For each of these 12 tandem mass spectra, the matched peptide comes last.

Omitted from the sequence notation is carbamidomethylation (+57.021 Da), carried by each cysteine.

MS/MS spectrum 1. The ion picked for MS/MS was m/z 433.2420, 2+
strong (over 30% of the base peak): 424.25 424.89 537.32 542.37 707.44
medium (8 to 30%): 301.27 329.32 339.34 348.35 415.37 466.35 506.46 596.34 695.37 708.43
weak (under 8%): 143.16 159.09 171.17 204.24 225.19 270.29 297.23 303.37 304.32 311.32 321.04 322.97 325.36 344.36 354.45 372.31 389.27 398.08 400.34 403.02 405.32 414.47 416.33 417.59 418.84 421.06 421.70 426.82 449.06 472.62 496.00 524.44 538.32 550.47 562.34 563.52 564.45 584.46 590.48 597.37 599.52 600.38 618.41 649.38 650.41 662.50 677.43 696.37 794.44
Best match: ASGIAYVGK, 99%
Modifications: none
Error: -1.2 ppm
Intensity explained: 46%
Cleavages seen: 7 of 8
Neutral mass: 864.469 Da
Fragment assignments: b2 159.09, y2 204.24, a4 301.27, y3 303.37, b4 329.32, b5 400.34, precursor-H2O 2+ 424.25, y4 466.35, y5 537.32, y5 13C 538.32, y6 650.41, b7 662.50, y7 707.44, y7 13C 708.43, y8 794.44

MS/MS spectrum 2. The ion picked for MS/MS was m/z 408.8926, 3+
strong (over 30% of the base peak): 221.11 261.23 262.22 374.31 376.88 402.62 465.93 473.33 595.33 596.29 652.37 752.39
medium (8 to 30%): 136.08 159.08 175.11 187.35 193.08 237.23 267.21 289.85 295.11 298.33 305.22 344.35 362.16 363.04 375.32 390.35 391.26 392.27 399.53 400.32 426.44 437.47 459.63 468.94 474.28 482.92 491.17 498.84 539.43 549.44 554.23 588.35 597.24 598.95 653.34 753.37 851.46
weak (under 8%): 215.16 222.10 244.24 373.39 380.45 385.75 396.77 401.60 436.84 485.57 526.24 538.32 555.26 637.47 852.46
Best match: FFKDVDVLGGK, 99%
Modifications: none
Error: +0.8 ppm
Intensity explained: 43%
Cleavages seen: 8 of 10
Neutral mass: 1223.656 Da
Fragment assignments: y5 2+ 237.23, y3-NH3 244.24, y3 261.23, a2 267.21, b2 or y6 2+ 295.11, y7 2+ 344.35, y4 374.31, y4 13C 375.32, b6 2+ 376.88, y8 2+ 401.60, b7 2+ 426.44, y9 2+ 465.93, y5 473.33, y5 13C 474.28, b8 2+ 482.92, b4 538.32, y10 2+ 539.43, y6 588.35, b5 637.47, b6 752.39, b6 13C 753.37, b7 851.46, b7 13C 852.46

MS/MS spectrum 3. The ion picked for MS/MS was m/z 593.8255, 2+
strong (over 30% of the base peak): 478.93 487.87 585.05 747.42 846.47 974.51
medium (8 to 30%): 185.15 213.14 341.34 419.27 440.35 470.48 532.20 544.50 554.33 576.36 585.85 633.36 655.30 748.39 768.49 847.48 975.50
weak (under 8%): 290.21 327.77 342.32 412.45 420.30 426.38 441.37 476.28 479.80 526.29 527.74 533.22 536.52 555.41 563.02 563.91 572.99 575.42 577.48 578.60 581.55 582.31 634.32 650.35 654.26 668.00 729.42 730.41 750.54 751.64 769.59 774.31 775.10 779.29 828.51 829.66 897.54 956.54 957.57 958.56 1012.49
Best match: VIQVNTLEDR, 99%
Modifications: none
Error: +0.9 ppm
Intensity explained: 85%
Cleavages seen: 9 of 9
Neutral mass: 1185.636 Da
Fragment assignments: a2 185.15, b2 213.14, y2 290.21, b3 341.34, y3 419.27, y3 13C 420.30, b4 440.35, b4 13C 441.37, y8-H2O 2+ 478.93, y8 2+ 487.87, y4 532.20, y4 13C 533.22, y9 2+ 544.50, b5 554.33, b5 13C 555.41, precursor-H2O 2+ 585.05, y5 633.36, y5 13C 634.32, b6 655.30, y6-H2O 729.42, y6 747.42, y6 13C 748.39, b7-H2O 750.54, b7 768.49, b7 13C 769.59, y7-H2O 828.51, y7 846.47, y7 13C 847.48, b8 897.54, y8-H2O 956.54, y8-NH3 957.57, y8-NH3 13C 958.56, y8 974.51, y8 13C 975.50, b9 1012.49

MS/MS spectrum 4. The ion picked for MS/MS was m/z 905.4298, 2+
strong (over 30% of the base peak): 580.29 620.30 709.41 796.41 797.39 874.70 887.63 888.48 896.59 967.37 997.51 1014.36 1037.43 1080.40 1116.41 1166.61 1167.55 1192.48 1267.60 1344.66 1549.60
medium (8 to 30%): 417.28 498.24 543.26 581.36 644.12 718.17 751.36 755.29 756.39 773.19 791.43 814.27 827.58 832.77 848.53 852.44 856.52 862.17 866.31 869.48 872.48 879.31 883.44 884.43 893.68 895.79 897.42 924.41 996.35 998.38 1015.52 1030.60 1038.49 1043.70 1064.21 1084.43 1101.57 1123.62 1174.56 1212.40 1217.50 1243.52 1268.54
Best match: DLENATEQLSEYLER, 99%
Modifications: none
Error: +1.2 ppm
Intensity explained: 41%
Cleavages seen: 8 of 14
Neutral mass: 1808.845 Da
Fragment assignments: y3 417.28, b5 543.26, y4 580.29, y4 13C 581.36, b6 644.12, y5 709.41, b7-H2O 755.29, b7 773.19, y13 2+ 791.43, y6 796.41, y6 13C 797.39, b8-H2O 883.44, precursor-H2O 2+ 896.59, b9-H2O 996.35, b9 1014.36, b9 13C 1015.52, y8 1037.43, y8 13C 1038.49, b10-NH3 1084.43, b10 1101.57, y9 1166.61, b11-H2O 1212.40, y10 1267.60, y10 13C 1268.54

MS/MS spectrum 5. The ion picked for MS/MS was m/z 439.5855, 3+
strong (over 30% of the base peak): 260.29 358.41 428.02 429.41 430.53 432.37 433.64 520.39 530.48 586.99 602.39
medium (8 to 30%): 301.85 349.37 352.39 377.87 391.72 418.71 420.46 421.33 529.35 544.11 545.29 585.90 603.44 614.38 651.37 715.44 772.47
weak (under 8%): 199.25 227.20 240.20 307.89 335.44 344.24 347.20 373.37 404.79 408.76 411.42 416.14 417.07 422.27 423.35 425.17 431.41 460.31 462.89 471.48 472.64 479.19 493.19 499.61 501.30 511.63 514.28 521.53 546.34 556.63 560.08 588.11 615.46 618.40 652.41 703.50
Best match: KGSIDLTGLGDIK, 99%
Modifications: none
Error: -0.0 ppm
Intensity explained: 52%
Cleavages seen: 6 of 12
Neutral mass: 1315.735 Da
Fragment assignments: y2 260.29, y6 2+ 301.85, b7-H2O 2+ 349.37, y7 2+ 352.39, b7 2+ 358.41, b8-H2O 2+ 377.87, y8 2+ 408.76, y4 432.37, precursor-H2O 3+ 433.64, b5 501.30, b11-H2O 2+ 520.39, b11 2+ 529.35, y5 545.29, y5 13C 546.34, b12 2+ or y12-H2O 2+ 585.90, y6 602.39, y6 13C 603.44, b6 614.38, b6 13C 615.46, y7 703.50, b7 715.44, b8 772.47

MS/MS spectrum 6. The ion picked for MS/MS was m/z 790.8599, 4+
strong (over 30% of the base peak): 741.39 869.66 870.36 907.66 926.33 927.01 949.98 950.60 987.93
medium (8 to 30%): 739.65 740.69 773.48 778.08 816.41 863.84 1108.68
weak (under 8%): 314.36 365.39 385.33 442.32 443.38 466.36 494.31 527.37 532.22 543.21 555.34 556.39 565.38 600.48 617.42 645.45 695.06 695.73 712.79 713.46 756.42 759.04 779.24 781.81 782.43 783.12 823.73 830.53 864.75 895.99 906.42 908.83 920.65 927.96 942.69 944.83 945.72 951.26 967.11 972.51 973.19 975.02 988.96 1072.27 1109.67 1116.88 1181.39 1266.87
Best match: AELAGICDDPSEEKPAKENEASSAENGDVK, 90%
Modifications: only the fixed ones
Error: -1.4 ppm
Intensity explained: 44%
Cleavages seen: 9 of 29
Neutral mass: 3159.410 Da
Fragment assignments: b3 314.36, b4 385.33, b5 442.32, b6 555.34, y14 2+ or y21 3+ 739.65, y22 3+ 778.08, y23 3+ 816.41, y16 2+ 823.73, b8 830.53, y24-H2O 3+ or y24-NH3 3+ 863.84, y24 3+ 869.66, y26 3+ 926.33, y27 3+ 949.98, y28 3+ 987.93, y21 2+ 1108.68

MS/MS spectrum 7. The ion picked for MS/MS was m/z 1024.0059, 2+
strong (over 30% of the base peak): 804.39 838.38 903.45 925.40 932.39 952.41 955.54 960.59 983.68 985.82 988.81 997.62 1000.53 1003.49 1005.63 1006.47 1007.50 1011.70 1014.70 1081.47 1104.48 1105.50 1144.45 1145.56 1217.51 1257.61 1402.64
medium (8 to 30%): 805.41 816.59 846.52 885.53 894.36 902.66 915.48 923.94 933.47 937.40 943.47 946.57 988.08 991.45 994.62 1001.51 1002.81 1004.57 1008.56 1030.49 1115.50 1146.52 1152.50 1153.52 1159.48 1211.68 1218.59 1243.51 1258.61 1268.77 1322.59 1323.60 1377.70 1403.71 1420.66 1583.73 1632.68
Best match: EIGDETGQLTAQMNLADLK, 90%
Modifications: none
Error: +1.6 ppm
Intensity explained: 32%
Cleavages seen: 7 of 18
Neutral mass: 2045.997 Da
Fragment assignments: y7 804.39, y7 13C 805.41, y8 932.39, y8 13C 933.47, b9 943.47, y9 1003.49, y9 13C 1004.57, precursor-H2O 2+ 1014.70, y10 1104.48, y10 13C 1105.50, b11 1115.50, y11 1217.51, y11 13C 1218.59, b12 1243.51, y13 1402.64, y13 13C 1403.71, b15-H2O 1583.73, y15 1632.68

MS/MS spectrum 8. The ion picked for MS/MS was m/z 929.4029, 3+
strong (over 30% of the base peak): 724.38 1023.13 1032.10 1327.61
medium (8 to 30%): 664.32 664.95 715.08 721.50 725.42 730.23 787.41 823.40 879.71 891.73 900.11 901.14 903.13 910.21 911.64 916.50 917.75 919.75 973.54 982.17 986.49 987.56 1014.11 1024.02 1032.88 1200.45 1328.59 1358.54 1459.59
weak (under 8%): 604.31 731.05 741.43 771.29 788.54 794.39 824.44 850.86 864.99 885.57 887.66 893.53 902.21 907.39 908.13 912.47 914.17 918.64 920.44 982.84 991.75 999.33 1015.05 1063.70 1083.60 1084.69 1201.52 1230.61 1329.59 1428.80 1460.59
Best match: WMMEHEENLSATPDEYVPYSTTR, 90%
Modifications: none
Error: -4.7 ppm
Intensity explained: 59%
Cleavages seen: 8 of 22
Neutral mass: 2785.187 Da
Fragment assignments: y11 2+ 664.32, y12 2+ 715.08, b12-H2O 2+ 721.50, y6 724.38, y6 13C 725.42, b12 2+ 730.23, y13-H2O 2+ 741.43, y7 823.40, y7 13C 824.44, b15 2+ 901.14, y16 2+ 907.39, b16-H2O 2+ or b7 973.54, y8 986.49, y8 13C 987.56, b17-H2O 2+ 1023.13, b17 2+ 1032.10, b9 1200.45, b9 13C 1201.52, y10 1230.61, y11 1327.61, y11 13C 1328.59, b11 1358.54, y12 1428.80, b12 1459.59, b12 13C 1460.59

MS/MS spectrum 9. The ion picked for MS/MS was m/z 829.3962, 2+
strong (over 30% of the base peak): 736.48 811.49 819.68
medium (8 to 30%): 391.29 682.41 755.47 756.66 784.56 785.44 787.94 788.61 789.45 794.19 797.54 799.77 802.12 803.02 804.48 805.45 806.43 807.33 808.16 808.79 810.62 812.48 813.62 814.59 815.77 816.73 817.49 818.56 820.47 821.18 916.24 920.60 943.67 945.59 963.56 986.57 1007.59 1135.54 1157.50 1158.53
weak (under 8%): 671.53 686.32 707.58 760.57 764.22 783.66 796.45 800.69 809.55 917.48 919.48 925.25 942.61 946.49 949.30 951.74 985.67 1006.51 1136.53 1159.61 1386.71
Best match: NELEQQVGEDMLPR, 90%
Modifications: none
Error: +0.1 ppm
Intensity explained: 7%
Cleavages seen: 4 of 13
Neutral mass: 1656.778 Da
Fragment assignments: y6 760.57, y7 817.49, y7 13C 818.56, y8 916.24, b12 1386.71

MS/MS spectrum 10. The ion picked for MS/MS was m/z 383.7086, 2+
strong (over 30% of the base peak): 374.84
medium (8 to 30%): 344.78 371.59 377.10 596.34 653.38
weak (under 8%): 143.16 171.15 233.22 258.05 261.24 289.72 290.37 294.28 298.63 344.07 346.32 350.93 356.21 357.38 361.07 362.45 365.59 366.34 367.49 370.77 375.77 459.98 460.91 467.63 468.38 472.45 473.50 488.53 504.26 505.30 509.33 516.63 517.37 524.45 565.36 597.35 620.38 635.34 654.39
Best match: LGSSQFK, 99%
Modifications: none
Error: +0.7 ppm
Intensity explained: 60%
Cleavages seen: 4 of 6
Neutral mass: 765.403 Da
Fragment assignments: b2 171.15, y5-H2O 2+ 289.72, y2 294.28, precursor-H2O 2+ 374.84, y4 509.33, y5 596.34, y5 13C 597.35, y6 653.38, y6 13C 654.39

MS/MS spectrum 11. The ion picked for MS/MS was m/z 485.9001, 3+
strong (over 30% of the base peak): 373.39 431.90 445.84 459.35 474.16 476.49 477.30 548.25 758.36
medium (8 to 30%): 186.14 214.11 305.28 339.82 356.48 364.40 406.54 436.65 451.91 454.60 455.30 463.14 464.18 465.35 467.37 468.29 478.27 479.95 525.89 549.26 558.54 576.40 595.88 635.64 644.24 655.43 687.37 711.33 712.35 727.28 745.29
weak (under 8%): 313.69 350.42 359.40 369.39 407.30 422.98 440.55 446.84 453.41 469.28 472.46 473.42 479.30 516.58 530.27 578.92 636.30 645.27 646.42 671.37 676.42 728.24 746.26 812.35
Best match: HGQGTYTYAATGTK, 99%
Modifications: none
Error: -0.4 ppm
Intensity explained: 48%
Cleavages seen: 7 of 13
Neutral mass: 1454.678 Da
Fragment assignments: y3 305.28, y7 2+ 356.48, b7 2+ 373.39, y8 2+ 406.54, b8-H2O 2+ 445.84, b8 2+ 454.60, b5-H2O 463.14, y5 477.30, y5 13C 478.27, b10 2+ 525.89, y6 548.25, y6 13C 549.26, b11 2+ 576.40, b12-H2O 2+ 595.88, b6 644.24, b6 13C 645.27, b13 2+ 655.43, y7 711.33, y7 13C 712.35, b7-H2O 727.28, b7 745.29, b7 13C 746.26, y8 812.35

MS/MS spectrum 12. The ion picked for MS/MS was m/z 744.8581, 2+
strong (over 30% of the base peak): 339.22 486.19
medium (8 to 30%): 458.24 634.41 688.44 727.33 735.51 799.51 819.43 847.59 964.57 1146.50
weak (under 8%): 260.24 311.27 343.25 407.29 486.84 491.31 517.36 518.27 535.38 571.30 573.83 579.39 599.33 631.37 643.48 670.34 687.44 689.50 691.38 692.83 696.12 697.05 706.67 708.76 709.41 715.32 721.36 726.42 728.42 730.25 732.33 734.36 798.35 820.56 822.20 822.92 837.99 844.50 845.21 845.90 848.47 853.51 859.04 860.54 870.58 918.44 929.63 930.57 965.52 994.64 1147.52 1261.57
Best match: INDPMVQAEWASK, 90%
Modifications: none
Error: -4.2 ppm
Intensity explained: 13%
Cleavages seen: 7 of 12
Species: Magallana gigas
Neutral mass: 1487.702 Da
Fragment assignments: b3 343.25, y4 491.31, b5 571.30, b6 670.34, y12 2+ 688.44, y6 691.38, b7 798.35, y7 819.43, y7 13C 820.56, y8 918.44, y10 1146.50, y10 13C 1147.52, y11 1261.57

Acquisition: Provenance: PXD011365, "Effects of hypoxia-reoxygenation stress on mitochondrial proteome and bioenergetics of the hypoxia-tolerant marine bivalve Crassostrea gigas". Sample species: Magallana gigas. Enzymatic digestion was performed using trypsin. Fragments were measured at unit resolution, so match them within 0.5 m/z.